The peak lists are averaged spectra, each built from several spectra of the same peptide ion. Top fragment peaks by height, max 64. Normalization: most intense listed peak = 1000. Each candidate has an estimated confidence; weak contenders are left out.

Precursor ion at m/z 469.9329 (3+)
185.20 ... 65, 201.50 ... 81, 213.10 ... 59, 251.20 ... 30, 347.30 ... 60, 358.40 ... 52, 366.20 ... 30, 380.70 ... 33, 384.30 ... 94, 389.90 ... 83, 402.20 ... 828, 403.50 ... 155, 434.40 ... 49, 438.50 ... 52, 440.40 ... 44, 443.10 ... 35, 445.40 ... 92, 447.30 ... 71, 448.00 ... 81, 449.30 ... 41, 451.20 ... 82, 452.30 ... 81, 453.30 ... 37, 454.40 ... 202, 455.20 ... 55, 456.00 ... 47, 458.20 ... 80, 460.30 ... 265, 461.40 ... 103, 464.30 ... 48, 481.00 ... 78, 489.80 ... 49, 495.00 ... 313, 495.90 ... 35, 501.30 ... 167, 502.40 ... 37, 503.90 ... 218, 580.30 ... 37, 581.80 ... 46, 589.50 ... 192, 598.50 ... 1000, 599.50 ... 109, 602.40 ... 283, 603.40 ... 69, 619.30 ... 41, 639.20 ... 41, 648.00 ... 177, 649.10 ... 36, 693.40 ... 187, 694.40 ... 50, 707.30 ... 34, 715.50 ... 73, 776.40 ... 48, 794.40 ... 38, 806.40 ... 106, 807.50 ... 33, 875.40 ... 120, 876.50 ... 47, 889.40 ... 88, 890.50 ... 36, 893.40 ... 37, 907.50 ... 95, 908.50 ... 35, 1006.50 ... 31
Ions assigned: y4+ = 402.20; y5+ = 501.30; y5++ = 251.20; y6+ = 602.40; y7+ = 715.50; y7++ = 358.40; y11++ = 598.50; y12++ = 648.00; b2+ = 213.10; b6+ = 693.40; b6++ = 347.30; b7+ = 806.40; b8+ = 907.50; b8++ = 454.40; b9+ = 1006.50; b9++ = 503.90; y4-H2O+ = 384.30; y11-H2O++ = 589.50; b4-H2O+ = 447.30; b8-H2O++ = 445.40; b9-H2O++ = 495.00; a2+ = 185.20; y5+ iso1 = 502.40; y6+ iso1 = 603.40; b6+ iso1 = 694.40; b7+ iso1 = 807.50; b8+ iso1 = 908.50
Candidate: LVDHVEITVPTGK (prob. 99%)
Chemical formula: C63H106N16O20
Theoretical neutral mass: 1406.7769 Da
Matched intensity: 66%
Cleavages seen: 6 of 12
Protein match: Putative aldehyde dehydrogenase-like protein C9E9.09c (SPAC9E9.09c, O14293)
Organism: Schizosaccharomyces pombe
Order not shown by the fragments: D3-E6, P10-K13

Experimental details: Species of origin: Schizosaccharomyces pombe. Fragmentation technique: CID. The fragment scans are low resolution (about ±0.5 m/z).